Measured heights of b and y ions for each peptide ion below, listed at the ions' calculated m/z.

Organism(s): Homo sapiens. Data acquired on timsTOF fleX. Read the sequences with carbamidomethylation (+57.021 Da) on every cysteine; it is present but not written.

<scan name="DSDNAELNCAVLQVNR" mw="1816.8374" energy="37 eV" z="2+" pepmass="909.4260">
<moz>289.162 388.230 432.136 503.173 516.289 629.373 632.216 728.441 745.300 799.478 859.343 959.509 1019.373 1073.552 1090.411 1186.636 1189.479 1302.563 1315.679 1386.716 1529.690</moz>
<height>57 25 58 52 25 42 36 100 28 29 41 33 25 24 17 38 25 19 12 23 15</height>
<ann>"y2" "y3" "b4" "b5" "y4" "y5" "b6" "y6" "b7" "y7" "b8" "y8" "b9" "y9" "b10" "y10" "b11" "b12" "y11" "y12" "b14"</ann>
</scan>

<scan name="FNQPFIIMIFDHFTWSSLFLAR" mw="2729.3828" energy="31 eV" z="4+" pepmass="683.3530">
<moz>246.156 262.119 359.240 390.177 487.230 506.309 619.393 634.298 706.425 747.382 752.376 793.457 813.907 860.466 870.449 935.969 969.474 979.536 991.507 992.511 1049.053 1080.584 1171.114</moz>
<height>52 69 74 52 44 100 92 49 53 49 84 51 33 17 40 45 52 47 51 37 58 44 15</height>
<ann>"y2" "b2" "y3" "b3" "b4" "y4" "y5" "b5" "y6" "b6" "b12^2+" "y7" "y13^2+" "b7" "y14^2+" "y15^2+" "b15^2+" "y8" "b8" "y16^2+" "y17^2+" "y9" "y19^2+"</ann>
</scan>

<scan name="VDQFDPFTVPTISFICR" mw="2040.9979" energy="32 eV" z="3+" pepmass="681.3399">
<moz>605.257 682.334 795.418 849.378 896.466 950.425 993.519 1092.587</moz>
<height>56 35 56 12 100 91 81 29</height>
<ann>"b5" "y5" "y6" "b7" "y7" "b8" "y8" "y9"</ann>
</scan>

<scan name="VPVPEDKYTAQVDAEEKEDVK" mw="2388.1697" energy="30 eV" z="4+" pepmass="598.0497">
<moz>361.208 490.251 522.292 581.285 618.346 637.319 645.315 680.833 731.357 747.388 765.414 812.889 876.431 934.450 947.468 998.971 1047.497 1062.495 1161.563</moz>
<height>42 53 49 47 58 17 56 49 35 35 53 35 21 31 23 51 39 100 15</height>
<ann>"y3" "y4" "b5" "y10^2+" "y5" "b6" "y11^2+" "y12^2+" "y13^2+" "y6" "b7" "y14^2+" "y7" "y16^2+" "y8" "y17^2+" "y18^2+" "y9" "y10"</ann>
</scan>

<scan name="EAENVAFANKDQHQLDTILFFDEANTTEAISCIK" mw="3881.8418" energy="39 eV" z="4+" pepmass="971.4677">
<moz>507.260 543.241 820.423 848.408 921.471 1136.562 1143.063 1283.628 1338.632</moz>
<height>42 43 31 100 54 17 51 60 24</height>
<ann>"y4" "b5" "y7" "b15^2+" "y8" "y10" "b20^2+" "y22^2+" "b23^2+"</ann>
</scan>

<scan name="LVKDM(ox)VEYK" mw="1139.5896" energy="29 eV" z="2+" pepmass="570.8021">
<moz>310.176 439.219 538.287 603.317 702.385 800.349 831.428 928.444 994.491 1027.513</moz>
<height>85 100 27 32 50 54 48 92 47 56</height>
<ann>"y2" "y3" "y4" "b5" "b6" "y6" "b7" "y7" "b8" "y8"</ann>
</scan>